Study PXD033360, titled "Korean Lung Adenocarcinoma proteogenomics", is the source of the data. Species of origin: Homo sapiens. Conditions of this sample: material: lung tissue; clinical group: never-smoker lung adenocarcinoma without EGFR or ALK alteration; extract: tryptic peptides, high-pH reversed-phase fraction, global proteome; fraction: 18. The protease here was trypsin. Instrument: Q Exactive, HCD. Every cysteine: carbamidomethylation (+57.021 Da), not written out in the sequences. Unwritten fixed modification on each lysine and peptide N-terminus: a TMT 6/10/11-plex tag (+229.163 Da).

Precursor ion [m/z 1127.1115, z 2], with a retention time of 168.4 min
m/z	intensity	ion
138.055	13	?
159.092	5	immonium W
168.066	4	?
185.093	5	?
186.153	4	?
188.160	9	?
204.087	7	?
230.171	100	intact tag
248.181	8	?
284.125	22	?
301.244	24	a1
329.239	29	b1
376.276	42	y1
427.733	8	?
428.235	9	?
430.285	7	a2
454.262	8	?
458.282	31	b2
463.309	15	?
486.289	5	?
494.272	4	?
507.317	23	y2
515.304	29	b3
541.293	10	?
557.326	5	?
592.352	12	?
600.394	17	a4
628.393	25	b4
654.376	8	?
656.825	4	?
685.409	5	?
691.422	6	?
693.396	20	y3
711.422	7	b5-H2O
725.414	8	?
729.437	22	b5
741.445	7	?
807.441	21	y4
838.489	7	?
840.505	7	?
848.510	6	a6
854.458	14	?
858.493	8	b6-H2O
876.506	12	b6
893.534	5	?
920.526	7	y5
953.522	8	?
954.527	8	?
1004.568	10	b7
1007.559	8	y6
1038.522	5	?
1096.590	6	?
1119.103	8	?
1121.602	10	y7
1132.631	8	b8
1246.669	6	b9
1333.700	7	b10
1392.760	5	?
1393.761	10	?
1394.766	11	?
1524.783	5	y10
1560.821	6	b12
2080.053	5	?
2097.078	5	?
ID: VEGLTFQQNSLNWMK
P(correct): 99%
Molecular formula: C96[13C]8H163N23[15N]2O28S | Matched intensity: 63% | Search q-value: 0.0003 | Protein: Angiotensinogen (AGT, P01019) | Position in protein: 347-361 | Taxon: Homo sapiens | Measured neutral mass: 2252.208 Da | Order not fixed by the main ion series: none
Likely interfering peptide: GAQAAIVVYDITNTDTFAR [z=2] - b3 at 486.289, y4 at 494.272, b4 at 557.326, b6 at 741.445, y9 at 1038.522